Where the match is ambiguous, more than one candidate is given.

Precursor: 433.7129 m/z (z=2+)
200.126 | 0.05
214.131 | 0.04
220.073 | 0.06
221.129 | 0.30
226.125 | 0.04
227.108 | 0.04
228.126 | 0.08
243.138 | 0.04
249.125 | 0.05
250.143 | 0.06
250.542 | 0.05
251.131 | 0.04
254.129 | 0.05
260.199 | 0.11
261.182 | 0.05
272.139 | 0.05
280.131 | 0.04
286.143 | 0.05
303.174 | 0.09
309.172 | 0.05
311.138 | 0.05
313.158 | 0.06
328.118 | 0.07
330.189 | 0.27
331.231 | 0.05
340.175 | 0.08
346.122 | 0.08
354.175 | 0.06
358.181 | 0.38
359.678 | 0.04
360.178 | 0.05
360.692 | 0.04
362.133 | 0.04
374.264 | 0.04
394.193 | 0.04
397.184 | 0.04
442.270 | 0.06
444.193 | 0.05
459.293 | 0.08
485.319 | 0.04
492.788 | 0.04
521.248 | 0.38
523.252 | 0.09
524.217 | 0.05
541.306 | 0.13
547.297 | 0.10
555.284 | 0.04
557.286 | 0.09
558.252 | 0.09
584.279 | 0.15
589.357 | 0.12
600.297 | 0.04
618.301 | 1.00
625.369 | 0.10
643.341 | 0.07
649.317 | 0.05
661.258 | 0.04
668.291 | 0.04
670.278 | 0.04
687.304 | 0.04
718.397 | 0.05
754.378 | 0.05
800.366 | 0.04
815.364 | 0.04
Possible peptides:
1) FTPSMQR (prob. 80%)
Identified fragments:
| m/z | ion |
|---|---|
| 221.129 | a(2) |
| 249.125 | b(2) |
| 303.174 | y(2) |
| 360.178 | y(6)^2 |
| 444.193 | PSMQ internal |
| 521.248 | y(4) |
| 618.301 | y(5) |

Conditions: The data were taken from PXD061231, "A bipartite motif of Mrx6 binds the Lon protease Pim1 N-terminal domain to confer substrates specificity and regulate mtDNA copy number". The sample under study is from Saccharomyces cerevisiae. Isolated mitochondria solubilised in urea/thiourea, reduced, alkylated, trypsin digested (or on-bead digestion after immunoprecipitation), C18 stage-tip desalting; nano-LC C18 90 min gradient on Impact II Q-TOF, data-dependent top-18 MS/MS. The sample: material: mitochondria. Digestion of the proteins employed trypsin. Note that the instrument was impact II. Where isotope peaks gave a fragment's charge, it was converted to its singly charged m/z.